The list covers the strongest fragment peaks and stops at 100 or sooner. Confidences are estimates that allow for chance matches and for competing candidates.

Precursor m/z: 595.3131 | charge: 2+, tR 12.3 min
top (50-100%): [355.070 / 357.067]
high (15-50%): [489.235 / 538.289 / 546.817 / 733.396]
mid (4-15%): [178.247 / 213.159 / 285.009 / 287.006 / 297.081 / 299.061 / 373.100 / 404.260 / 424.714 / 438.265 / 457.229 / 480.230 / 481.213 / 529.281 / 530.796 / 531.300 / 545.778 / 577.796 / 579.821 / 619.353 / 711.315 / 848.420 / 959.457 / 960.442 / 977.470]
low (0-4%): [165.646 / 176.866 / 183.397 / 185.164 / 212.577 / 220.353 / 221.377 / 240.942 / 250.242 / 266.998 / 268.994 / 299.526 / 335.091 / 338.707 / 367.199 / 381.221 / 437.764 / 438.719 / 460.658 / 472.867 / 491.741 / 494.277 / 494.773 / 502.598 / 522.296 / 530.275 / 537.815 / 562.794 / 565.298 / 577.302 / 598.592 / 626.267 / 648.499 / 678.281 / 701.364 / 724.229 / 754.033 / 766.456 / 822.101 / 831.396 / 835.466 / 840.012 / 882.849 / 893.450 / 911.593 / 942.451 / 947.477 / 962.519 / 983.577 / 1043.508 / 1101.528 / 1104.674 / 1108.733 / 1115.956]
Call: VLEDNSQRTK (secure)
Modifications: none
Bonds covered: 7 of 9
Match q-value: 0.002
Protein's organism: Homo sapiens
Peak assignments:
185.164 → a2
213.159 → b2
367.199 → y6++
404.260 → y3
424.714 → y7++
457.229 → b4
480.230 → y8-H2O++
489.235 → y8++
545.778 → y9++
619.353 → y5
733.396 → y6
831.396 → y7-NH3
848.420 → y7
959.457 → y8-H2O
960.442 → y8-NH3
977.470 → y8
1043.508 → b9

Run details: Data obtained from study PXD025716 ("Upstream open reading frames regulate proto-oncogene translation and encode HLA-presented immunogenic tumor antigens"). organism=Homo sapiens. Recorded for this sample: material: CD34-enriched hematopoietic progenitor cells from mobilized blood; clinical group: benign (no hematological malignancy); extract: HLA class I peptides (W6/32 immunoaffinity); method: nano-LC-MS/MS, Orbitrap Fusion Lumos, CID, positive. There was no protease digestion in this experiment. Spectra were acquired by CID fragmentation.